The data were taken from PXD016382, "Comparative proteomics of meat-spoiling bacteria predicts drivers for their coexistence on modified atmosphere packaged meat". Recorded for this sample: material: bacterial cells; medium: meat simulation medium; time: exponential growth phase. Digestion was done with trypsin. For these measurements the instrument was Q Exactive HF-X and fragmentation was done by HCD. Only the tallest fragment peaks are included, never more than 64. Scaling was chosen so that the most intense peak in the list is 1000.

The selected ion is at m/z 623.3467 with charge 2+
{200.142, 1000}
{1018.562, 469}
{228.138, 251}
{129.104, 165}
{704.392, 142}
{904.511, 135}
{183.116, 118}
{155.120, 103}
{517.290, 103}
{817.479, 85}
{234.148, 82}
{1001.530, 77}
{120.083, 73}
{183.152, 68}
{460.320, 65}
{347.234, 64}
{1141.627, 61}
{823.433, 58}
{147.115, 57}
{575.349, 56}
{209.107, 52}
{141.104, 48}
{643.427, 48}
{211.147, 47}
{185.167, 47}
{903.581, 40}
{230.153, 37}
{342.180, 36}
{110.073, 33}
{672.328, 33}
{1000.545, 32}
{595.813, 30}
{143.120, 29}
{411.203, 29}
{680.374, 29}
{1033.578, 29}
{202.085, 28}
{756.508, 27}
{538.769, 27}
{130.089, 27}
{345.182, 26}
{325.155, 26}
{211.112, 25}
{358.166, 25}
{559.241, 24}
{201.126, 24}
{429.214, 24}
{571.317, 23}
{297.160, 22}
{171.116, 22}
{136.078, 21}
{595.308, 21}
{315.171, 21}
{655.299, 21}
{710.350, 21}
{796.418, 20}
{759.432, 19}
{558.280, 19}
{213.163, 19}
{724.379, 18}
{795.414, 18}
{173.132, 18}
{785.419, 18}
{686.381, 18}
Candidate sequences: {"NINSIEDLLSK": 0.99}
Elemental formula: C53H92N14O20 | Mass error: +14.1 ppm | Intensity explained: 70% | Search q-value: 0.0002 | From protein: Glycine/betaine ABC transporter (opuAC, A0A1D2K3G7) | Taxon: Brochothrix thermosphacta | Residues the ladder does not order: N1-I2
Fragment assignments: {"129.104": "y1-H2O", "130.089": "y1-NH3", "147.115": "y1", "173.132": "internal SI-CO", "183.116": "internal SI-H2O", "200.142": "a2", "201.126": "internal SI", "202.085": "internal NS", "211.112": "b2-NH3", "228.138": "b2", "234.148": "y2", "297.160": "internal INS-H2O", "315.171": "internal INS", "325.155": "b3-NH3", "342.180": "b3", "347.234": "y3", "358.166": "internal IED", "411.203": "b4-H2O", "429.214": "b4", "460.320": "y4", "575.349": "y5", "686.381": "y6-H2O", "704.392": "y6", "817.479": "y7", "904.511": "y8", "1000.545": "y9-H2O", "1001.530": "y9-NH3", "1018.562": "y9"}